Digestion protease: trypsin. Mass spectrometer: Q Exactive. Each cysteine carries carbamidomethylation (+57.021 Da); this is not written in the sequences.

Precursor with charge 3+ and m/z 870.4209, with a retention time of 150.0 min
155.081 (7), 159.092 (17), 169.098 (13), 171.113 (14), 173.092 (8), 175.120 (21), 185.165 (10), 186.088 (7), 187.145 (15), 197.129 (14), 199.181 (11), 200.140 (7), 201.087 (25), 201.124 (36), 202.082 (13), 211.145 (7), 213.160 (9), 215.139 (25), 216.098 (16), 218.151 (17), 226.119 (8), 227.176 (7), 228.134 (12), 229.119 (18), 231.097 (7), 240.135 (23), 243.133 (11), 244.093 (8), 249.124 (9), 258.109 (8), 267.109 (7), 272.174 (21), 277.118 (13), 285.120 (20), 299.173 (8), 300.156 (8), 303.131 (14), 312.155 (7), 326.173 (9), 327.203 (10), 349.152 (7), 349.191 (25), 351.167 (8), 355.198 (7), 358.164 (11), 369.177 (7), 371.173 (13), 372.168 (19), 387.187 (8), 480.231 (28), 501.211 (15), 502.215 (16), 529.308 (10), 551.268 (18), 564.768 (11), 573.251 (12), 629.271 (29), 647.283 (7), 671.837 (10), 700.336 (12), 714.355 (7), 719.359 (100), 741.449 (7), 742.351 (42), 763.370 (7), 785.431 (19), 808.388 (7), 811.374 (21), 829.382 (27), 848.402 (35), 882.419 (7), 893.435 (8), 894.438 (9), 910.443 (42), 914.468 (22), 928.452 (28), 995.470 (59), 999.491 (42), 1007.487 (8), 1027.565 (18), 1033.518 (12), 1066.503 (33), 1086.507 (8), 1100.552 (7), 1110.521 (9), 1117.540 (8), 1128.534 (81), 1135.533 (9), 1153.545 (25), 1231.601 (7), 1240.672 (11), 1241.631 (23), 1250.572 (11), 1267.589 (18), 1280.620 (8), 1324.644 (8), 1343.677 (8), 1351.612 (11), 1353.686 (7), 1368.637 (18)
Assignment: AYHEQLSVAEITTACFEPANQMV (probable, 90%)
Modified residues: only the fixed ones; Monoisotopic mass: 2608.1938 Da; Precursor mass error: +18.0 ppm; Bonds covered: 11 of 22; Order not shown by the fragments: A1-H3, T13-Q21, M22-V23
Annotation: {"y(2)": 249.124, "internal VAE": 300.156, "b(3)": 372.168, "internal SVAE": 387.187, "b(4)": 501.211, "b(10)^2": 564.768, "b(5)": 629.271, "b(12)^2": 671.837, "a(6)": 714.355, "b(6)": 742.351, "b(7)-18": 811.374, "b(7)": 829.382, "b(8)-18": 910.443, "b(8)": 928.452, "b(9)": 999.491, "b(10)-18": 1110.521, "b(10)": 1128.534, "b(11)": 1241.631, "b(12)-18": 1324.644}